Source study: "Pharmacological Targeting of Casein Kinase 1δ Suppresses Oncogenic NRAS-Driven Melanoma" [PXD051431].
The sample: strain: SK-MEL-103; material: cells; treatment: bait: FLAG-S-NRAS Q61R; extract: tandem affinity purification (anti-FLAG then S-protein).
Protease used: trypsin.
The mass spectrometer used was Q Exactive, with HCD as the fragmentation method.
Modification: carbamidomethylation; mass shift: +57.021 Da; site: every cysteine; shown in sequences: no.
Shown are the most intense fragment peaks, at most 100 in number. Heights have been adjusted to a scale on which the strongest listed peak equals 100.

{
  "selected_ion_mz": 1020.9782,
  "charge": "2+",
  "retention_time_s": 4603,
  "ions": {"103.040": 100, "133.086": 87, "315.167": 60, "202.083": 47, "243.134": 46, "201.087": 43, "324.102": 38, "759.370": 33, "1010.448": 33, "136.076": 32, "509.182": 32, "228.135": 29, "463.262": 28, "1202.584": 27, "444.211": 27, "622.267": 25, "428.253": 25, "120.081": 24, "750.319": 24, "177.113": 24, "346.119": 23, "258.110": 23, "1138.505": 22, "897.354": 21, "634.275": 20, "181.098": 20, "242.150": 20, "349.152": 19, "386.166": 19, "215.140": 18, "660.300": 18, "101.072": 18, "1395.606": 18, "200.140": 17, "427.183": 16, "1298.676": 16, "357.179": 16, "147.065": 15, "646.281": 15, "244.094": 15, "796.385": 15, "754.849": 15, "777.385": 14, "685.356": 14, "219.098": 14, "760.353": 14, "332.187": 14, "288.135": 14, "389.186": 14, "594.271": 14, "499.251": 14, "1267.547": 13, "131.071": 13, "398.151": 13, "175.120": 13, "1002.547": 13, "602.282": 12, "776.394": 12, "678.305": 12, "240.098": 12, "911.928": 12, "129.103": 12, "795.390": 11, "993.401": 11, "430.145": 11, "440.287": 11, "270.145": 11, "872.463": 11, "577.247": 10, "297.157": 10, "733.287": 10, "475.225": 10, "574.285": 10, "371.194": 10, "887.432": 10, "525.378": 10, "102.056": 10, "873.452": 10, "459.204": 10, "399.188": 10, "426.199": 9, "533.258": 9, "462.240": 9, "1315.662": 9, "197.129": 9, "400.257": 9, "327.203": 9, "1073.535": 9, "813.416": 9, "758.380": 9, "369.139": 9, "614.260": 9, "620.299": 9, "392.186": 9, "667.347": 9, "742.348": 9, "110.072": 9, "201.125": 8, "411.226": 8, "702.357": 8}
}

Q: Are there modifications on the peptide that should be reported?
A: Yes, as follows: oxidation on M7.

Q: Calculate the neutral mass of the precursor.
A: It is 2039.942 Da, since (m/z − 1.00728) × 2 gives that value.

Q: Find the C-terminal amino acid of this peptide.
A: The residue is alanine (A).

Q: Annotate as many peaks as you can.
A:
219.098,y2 +EA
533.258,y5 +SNL
324.102,b2 +YC
509.182,b4 +GQ
622.267,b5 +L
750.319,b6 +Q
897.354,b7 +M[Oxidation]
1010.448,b8 +I
1138.505,b9 +Q
1267.547,b10 +E
1395.606,b11 +Q
201.087,y2-H2O
594.271,a5
101.072,imm. Q
102.056,imm. E
136.076,imm. Y

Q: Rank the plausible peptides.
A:
#1 YCGQLQM[Oxidation]IQEQISNLEA, probability 99%

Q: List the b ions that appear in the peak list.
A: b2, b4, b5, b6, b7, b8, b9, b10 and b11.

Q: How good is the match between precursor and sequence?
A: With a calculated m/z of 1020.9719, the error comes to +6.2 ppm.